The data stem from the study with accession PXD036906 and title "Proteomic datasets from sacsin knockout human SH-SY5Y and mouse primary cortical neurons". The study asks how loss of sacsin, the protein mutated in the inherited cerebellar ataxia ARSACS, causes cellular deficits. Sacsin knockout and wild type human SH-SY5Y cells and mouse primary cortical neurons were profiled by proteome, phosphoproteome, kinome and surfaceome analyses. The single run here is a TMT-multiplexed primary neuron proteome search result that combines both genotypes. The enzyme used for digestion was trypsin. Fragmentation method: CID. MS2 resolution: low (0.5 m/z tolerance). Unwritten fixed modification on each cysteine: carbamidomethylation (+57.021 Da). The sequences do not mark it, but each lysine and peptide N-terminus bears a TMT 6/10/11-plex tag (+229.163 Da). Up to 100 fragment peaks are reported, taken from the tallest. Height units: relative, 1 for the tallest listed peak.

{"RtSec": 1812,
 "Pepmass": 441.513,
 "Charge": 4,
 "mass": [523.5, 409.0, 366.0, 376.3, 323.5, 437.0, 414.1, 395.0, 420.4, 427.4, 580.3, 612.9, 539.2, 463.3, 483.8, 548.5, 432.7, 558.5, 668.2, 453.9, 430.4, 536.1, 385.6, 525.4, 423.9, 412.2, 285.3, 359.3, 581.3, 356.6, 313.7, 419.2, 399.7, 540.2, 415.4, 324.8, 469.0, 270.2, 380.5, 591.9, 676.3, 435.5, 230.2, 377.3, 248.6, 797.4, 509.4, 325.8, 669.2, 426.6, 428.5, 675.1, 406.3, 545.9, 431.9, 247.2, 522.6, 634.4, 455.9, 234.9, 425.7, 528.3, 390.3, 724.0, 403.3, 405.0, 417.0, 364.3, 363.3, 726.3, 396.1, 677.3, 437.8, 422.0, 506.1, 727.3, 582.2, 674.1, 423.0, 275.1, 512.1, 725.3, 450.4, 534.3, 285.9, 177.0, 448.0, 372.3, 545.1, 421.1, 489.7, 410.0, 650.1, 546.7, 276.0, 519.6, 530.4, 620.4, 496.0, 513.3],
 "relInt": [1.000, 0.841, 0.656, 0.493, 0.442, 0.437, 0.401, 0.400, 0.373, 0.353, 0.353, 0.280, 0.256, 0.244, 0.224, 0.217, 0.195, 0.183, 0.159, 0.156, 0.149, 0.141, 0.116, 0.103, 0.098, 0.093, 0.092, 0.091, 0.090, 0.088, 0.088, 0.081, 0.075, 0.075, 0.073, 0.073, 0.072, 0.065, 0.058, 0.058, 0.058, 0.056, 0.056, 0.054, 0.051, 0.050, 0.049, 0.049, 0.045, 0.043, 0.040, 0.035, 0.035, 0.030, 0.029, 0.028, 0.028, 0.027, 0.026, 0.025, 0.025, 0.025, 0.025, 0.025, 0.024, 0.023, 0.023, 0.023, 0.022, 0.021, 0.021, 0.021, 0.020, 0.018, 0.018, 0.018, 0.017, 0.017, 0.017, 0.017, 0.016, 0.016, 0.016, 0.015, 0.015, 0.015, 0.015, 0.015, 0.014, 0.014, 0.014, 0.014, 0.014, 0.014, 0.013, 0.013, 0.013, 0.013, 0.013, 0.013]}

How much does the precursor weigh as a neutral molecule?
1762.023 Da, from (m/z − 1.00728) × 4.

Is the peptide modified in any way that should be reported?
Negative.

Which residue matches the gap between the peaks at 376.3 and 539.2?
Observed 162.9, residue mass 163.1, matched to tyrosine (Y).

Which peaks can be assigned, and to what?
376.3 y1 +K; 539.2 y2 +Y; 668.2 y3 +E; 797.4 y4 +E; 634.4 y6^2+ +KL; 427.4 b3^2+ +EHK; 483.8 b4^2+ +L; 548.5 b5^2+ +E; 366.0 b5^3+; 612.9 b6^2+ +E; 409.0 b6^3+; 437.0 precursor-18^4+; 377.3 y1 M+1; 540.2 y2 M+1; 669.2 y3 M+1

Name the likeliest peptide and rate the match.
* EHKLEEYK (confidence 99%)

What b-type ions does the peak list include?
b3, b4, b5 and b6.

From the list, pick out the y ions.
y1, y2, y3, y4 and y6.